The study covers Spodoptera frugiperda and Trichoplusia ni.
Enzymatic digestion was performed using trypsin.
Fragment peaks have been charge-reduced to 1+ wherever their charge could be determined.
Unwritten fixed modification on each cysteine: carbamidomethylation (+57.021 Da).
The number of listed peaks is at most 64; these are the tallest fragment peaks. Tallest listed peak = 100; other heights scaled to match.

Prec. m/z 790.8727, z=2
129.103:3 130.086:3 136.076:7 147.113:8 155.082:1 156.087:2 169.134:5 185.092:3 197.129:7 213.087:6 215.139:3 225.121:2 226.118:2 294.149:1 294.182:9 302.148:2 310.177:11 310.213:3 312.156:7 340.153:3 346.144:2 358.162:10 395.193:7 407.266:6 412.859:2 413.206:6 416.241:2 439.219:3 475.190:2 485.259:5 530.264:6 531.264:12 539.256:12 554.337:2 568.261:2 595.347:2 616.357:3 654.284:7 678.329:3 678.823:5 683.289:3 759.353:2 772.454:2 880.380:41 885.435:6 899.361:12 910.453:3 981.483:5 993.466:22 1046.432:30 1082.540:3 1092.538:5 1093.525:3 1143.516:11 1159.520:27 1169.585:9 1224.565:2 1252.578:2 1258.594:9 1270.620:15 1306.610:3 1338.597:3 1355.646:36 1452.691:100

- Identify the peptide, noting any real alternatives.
  GAPPVLFSEDEEYK - fairly high

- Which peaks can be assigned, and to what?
  y1-H2O 129.103
y1-NH3 130.086
immonium Y 136.076
y1 147.113
internal PV-CO 169.134
internal PV 197.129
b3 226.118
internal PPV 294.182
y2 310.177
internal PVL 310.213
internal PPVL 407.266
y3 439.219
internal PPVLF 554.337
y4 568.261
y11(2+) 678.329
y5 683.289
y7 899.361
y8 1046.432
y9 1159.520
y10 1258.594
y11-NH3 1338.597
y11 1355.646
y12 1452.691

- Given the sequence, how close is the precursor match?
  Expected m/z 790.8776; deviation -6.2 ppm.